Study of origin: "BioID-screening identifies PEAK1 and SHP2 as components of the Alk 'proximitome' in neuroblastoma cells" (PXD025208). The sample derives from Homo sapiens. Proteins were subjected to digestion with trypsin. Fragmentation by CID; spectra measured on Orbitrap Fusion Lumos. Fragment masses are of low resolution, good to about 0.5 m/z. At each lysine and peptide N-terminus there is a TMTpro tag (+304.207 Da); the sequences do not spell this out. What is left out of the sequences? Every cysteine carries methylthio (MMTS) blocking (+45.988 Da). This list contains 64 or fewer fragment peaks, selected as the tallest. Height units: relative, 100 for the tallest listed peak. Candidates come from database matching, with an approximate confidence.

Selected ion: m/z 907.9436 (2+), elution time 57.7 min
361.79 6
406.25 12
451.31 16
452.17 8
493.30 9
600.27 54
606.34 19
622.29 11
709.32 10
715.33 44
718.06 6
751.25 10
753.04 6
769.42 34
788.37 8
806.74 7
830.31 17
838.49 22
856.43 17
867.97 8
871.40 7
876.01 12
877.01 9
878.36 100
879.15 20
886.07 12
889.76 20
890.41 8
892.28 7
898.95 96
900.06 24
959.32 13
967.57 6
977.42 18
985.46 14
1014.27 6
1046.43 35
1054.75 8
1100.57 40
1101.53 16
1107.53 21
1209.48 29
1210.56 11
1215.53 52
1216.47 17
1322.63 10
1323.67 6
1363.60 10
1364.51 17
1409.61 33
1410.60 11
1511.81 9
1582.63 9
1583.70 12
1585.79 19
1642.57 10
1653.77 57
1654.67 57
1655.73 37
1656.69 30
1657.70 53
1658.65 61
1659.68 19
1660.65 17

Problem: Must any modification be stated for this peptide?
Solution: Nope.

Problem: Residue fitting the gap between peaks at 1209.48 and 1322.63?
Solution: With a residue mass of 113.08, leucine or isoleucine (L/I) matches the gap of 113.15.

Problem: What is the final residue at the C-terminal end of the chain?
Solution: Lysine [K].

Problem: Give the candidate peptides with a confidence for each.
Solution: TSLYSEDDCK
How sure: 99%
Lower-ranked matches: none close

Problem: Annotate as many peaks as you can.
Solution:
451.31: y(1) +K
600.27: y(2) +C
715.33: y(3) +D
830.31: y(4) +D
959.32: y(5) +E
1046.43: y(6) +S
1209.48: y(7) +Y
1322.63: y(8) +L
1409.61: y(9) +S
406.25: b(1) +T
493.30: b(2) +S
606.34: b(3) +L
769.42: b(4) +Y
856.43: b(5) +S
985.46: b(6) +E
1100.57: b(7) +D
1215.53: b(8) +D
1364.51: b(9) +C
838.49: b(5)-H2O
967.57: b(6)-H2O
898.95: precursor-H2O++
1101.53: b(7) M+1
1210.56: y(7) M+1
1216.47: b(8) M+1
1323.67: y(8) M+1
1410.60: y(9) M+1